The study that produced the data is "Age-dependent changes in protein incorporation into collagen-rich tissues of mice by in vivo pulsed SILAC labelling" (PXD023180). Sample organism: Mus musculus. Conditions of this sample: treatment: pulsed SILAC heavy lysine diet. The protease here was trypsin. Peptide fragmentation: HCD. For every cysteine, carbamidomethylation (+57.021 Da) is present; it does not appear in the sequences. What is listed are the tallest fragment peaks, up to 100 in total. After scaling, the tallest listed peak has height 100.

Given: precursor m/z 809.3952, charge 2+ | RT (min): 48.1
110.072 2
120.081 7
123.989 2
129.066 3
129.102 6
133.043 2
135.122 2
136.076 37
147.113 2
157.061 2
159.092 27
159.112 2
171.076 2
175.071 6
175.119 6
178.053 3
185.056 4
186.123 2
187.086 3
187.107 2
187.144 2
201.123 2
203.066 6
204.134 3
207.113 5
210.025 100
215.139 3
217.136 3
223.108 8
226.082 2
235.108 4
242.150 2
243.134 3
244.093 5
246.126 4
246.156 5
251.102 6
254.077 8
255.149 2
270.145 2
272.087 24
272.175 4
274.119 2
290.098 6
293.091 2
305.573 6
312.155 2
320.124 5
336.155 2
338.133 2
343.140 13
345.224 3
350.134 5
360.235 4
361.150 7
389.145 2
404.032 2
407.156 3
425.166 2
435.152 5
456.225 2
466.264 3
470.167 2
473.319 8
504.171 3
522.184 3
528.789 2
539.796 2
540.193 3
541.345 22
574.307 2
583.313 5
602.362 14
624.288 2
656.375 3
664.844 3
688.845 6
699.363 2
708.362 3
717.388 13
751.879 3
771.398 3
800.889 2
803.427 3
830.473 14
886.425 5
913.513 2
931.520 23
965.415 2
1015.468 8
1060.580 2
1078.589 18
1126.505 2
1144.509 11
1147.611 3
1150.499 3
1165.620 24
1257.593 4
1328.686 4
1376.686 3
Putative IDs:
1) DSSYSFTLDELRGK - 99%
PTMs: none
Elemental formula: C70H108N18O26
Calculated mass: 1616.7682 Da
Explained intensity: 48%
Source protein: Melanotransferrin (Meltf, Q9R0R1)
Location: 460-473
Species: Mus musculus
Precursor neutral mass: 1616.776 Da
Order not fixed by the main ion series: none
What each peak is:
ion	m/z
imm. F	120.08
y1-H2O	129.10
imm. Y	136.08
y1	147.11
a2	175.07
b2-H2O	185.06
y2-H2O	186.12
y2-NH3	187.11
internal TL-CO	187.14
b2	203.07
y2	204.13
internal SF-CO	207.11
internal TL	215.14
internal SY-CO	223.11
internal SF	235.11
internal EL	243.13
internal SY	251.10
b3-H2O	272.09
b3	290.10
internal SSY-H2O	320.12
internal SFT	336.16
internal SSY	338.13
y3	360.24
internal SSYS	425.17
b4-H2O	435.15
y8^2	466.26
y4	473.32
b5-H2O	522.18
y9^2	539.80
b5	540.19
y10-H2O^2	574.31
y10^2	583.31
y5	602.36
y11^2	664.84
y12-H2O^2	699.36
y12^2	708.36
y6	717.39
y13^2	751.88
y7	830.47
y8-H2O	913.51
y8	931.52
y9-H2O	1060.58
y9	1078.59
y10-H2O	1147.61
y10	1165.62
y11	1328.69